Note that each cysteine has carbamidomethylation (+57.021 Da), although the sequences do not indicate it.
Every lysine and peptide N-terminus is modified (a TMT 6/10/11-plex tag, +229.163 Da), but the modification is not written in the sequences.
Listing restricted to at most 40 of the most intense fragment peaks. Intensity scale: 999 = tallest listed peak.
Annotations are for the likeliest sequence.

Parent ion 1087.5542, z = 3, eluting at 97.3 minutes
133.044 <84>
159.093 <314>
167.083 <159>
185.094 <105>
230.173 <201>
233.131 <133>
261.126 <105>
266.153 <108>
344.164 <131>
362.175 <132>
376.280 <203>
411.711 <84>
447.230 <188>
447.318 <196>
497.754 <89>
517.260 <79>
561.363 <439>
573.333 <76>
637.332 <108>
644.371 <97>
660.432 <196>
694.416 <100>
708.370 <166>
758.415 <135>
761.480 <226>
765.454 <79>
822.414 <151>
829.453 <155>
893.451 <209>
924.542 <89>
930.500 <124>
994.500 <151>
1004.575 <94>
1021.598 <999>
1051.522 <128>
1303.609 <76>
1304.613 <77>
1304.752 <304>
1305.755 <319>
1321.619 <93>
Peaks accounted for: 376.280 -> y1+ +K, 447.318 -> y2+ +A, 561.363 -> y3+ +N, 660.432 -> y4+ +V, 761.480 -> y5+ +T, 924.542 -> y6+ +Y, 1021.598 -> y7+ +P, 1304.752 -> y10+ +PSV, 637.332 -> b3+ +M[Oxidation]M[Oxidation]I, 708.370 -> b4+ +A, 822.414 -> b5+ +N, 893.451 -> b6+ +A, 994.500 -> b7+ +T, 1051.522 -> b8+ +G, 1004.575 -> y7-NH3+, 644.371 -> y10-NH3++, 573.333 -> b3-CH4SO+, 758.415 -> b5-CH4SO+, 829.453 -> b6-CH4SO+, 930.500 -> b7-CH4SO+, 1321.619 -> b11-CH4SO+, 167.083 -> int(PS-H2O), 185.094 -> int(PS), 233.131 -> int(PY-CO), 261.126 -> int(PY), 344.164 -> int(PYT-H2O), 362.175 -> int(PYT), 447.230 -> int(SVPY), 133.044 -> imm C(cam), 159.093 -> imm W, 230.173 -> tag ion, 1305.755 -> y10+ iso1
Interpretation: M[Oxidation]M[Oxidation]IANATGCSSIWGGSAPSVPYTVNAK - almost certain, 99%
Molecular formula: C135[13C]8H228N34[15N]2O44S3 | Theoretical neutral mass: 3259.6081 Da | Precursor mass error: +10.0 ppm | Matched intensity: 90% | Bonds covered: 14 of 26 | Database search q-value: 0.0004 | Protein match: Pyruvate:ferredoxin oxidoreductase (Dhaf_0054, B8FY18) | Neutral mass: 3259.641 Da | Order not shown by the fragments: M1-I3, C9-A17, P18-V20

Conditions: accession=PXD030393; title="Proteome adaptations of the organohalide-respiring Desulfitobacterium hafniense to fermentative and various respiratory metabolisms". The sample was taken from Desulfitobacterium hafniense DCB-2. Desulfitobacterium hafniense strain DCB-2 was grown in six conditions (pyruvate fermentation and five respiratory combinations of electron donors: pyruvate, lactate, H2; and acceptors: fumarate, the organohalide 3-chloro-4-hydroxyphenylacetate) to identify proteins linked to each energy metabolism. Triplicate cultures (18 samples) were split over two TMT10plex sets with a pooled bridge channel, each set fractionated into 12 OFF-Gel fractions. Recorded for this sample: strain: DCB-2; material: cells; extract: OFF-Gel peptide fraction; fraction: 12. Peptides were generated by digestion with trypsin. Fragmentation by HCD; spectra measured on Orbitrap Fusion Lumos.